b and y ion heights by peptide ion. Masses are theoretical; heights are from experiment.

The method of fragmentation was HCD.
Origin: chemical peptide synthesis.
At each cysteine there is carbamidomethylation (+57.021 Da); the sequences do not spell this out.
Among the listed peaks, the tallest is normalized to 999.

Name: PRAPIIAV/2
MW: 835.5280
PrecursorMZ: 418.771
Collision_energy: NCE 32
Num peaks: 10
118.086 290 y1
189.123 330 y2
211.629 30 b4^2+
268.171 40 b5^2+
324.713 20 b6^2+
325.198 60 b3
422.251 30 b4
535.335 999 b5
648.419 619 b6
719.456 210 b7

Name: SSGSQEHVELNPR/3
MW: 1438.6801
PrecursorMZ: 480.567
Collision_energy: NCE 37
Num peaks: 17
175.071 260 b2
175.119 100 y1
232.093 20 b3
272.172 340 y2
386.215 180 y3
432.738 390 y7^2+
497.259 50 y8^2+
499.299 430 y4
561.289 30 y9^2+
604.805 150 y10^2+
628.341 999 y5
633.315 250 y11^2+
676.831 110 y12^2+
727.410 899 y6
864.469 539 y7
993.511 250 y8
1121.570 20 y9

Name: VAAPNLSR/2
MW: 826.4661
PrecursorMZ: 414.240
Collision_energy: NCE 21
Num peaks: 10
171.113 719 b2
242.150 340 b3
262.151 30 y2
293.669 649 y5^2+
329.188 739 y6^2+
364.706 10 y7^2+
489.278 60 y4
586.331 999 y5
657.368 629 y6
728.405 290 y7

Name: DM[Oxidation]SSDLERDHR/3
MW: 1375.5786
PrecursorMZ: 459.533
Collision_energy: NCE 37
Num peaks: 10
175.119 330 y1
263.070 50 b2
292.157 50 y4^2+
312.178 999 y2
356.678 30 y5^2+
413.220 180 y6^2+
427.205 30 y3
470.733 80 y7^2+
514.249 260 y8^2+
557.765 190 y9^2+

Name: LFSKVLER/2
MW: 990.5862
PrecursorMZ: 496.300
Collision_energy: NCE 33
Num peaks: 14
175.119 170 y1
261.160 140 b2
304.162 40 y2
322.708 70 y5^2+
348.192 40 b3
366.224 190 y6^2+
417.246 200 y3
439.758 370 y7^2+
516.314 400 y4
575.355 30 b5
644.409 190 y5
731.441 999 y6
817.482 10 b7
878.509 200 y7

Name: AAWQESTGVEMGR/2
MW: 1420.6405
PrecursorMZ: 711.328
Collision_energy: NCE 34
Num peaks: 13
143.081 90 b2
175.119 300 y1
232.140 120 y2
329.161 110 b3
363.181 250 y3
492.223 220 y4
591.292 110 y5
648.313 350 y6
749.361 380 y7
836.393 759 y8
965.436 999 y9
1093.494 470 y10
1279.574 40 y11

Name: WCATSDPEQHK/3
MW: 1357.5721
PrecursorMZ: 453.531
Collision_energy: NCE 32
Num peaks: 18
147.113 130 y1
284.172 250 y2
319.666 999 y5^2+
347.117 210 b2
412.230 120 y3
418.154 80 b3
420.696 50 y7^2+
471.220 60 y8^2+
506.738 30 y9^2+
519.202 20 b4
541.273 270 y4
586.754 30 y10^2+
638.326 939 y5
721.261 20 b6
753.353 90 y6
840.385 160 y7
941.432 120 y8
1012.469 10 y9